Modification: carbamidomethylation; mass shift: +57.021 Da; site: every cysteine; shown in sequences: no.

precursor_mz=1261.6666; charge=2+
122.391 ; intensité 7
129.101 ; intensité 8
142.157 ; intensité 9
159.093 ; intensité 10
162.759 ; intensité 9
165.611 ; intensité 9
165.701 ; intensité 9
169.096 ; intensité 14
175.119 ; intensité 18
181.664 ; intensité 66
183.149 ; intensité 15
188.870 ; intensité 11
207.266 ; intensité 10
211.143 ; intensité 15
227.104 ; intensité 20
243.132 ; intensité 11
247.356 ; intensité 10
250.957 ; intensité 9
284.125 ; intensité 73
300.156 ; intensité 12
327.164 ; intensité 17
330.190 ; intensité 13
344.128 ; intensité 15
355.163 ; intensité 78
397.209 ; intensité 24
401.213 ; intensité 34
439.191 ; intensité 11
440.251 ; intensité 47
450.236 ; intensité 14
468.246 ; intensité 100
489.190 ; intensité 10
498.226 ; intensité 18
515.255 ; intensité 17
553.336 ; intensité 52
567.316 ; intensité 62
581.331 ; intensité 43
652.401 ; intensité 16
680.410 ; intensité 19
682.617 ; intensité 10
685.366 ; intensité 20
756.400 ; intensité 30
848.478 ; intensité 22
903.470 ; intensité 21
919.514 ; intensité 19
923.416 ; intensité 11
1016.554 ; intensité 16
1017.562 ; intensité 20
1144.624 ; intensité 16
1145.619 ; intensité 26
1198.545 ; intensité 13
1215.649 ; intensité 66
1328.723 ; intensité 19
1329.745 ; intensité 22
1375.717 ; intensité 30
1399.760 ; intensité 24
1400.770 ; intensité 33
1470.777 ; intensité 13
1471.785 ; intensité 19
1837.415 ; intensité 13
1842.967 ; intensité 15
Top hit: LPADALVGAEDAAIAQLFAGLNPER
How sure: confident
Lower-ranked matches: nothing close
Modified residues: none; Elemental formula: C112H180N30O36; Monoisotopic mass: 2521.3177 Da; Cleavages seen: 17 of 24; Neutral mass: 2521.319 Da; Residues the ladder does not order: L1-P2, A3-D4, G8-D11, G20-L21, P23-E24
Ion assignments:
175.119: y1
183.149: a2
211.143: b2
284.125: internal PAD
300.156: internal DAL
355.163: internal PADA
397.209: b4
401.213: y3
440.251: a5
450.236: b5-H2O
468.246: b5
498.226: y4-NH3
515.255: y4
553.336: a6
567.316: internal PADALV
581.331: b6
652.401: a7
680.410: b7
685.366: y6
756.400: y7
903.470: y8
1016.554: y9
1017.562: y9 M+1
1144.624: y10
1215.649: y11
1328.723: y12
1399.760: y13
1400.770: y13 M+1
1470.777: y14
1471.785: y14 M+1
1842.967: y18

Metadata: Species of origin: Mycobacterium tuberculosis H37Rv. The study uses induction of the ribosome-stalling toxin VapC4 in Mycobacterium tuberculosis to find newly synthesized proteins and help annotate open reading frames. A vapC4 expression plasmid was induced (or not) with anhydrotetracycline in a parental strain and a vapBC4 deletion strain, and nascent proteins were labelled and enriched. Protease: trypsin. Acquisition instrument: Orbitrap Eclipse.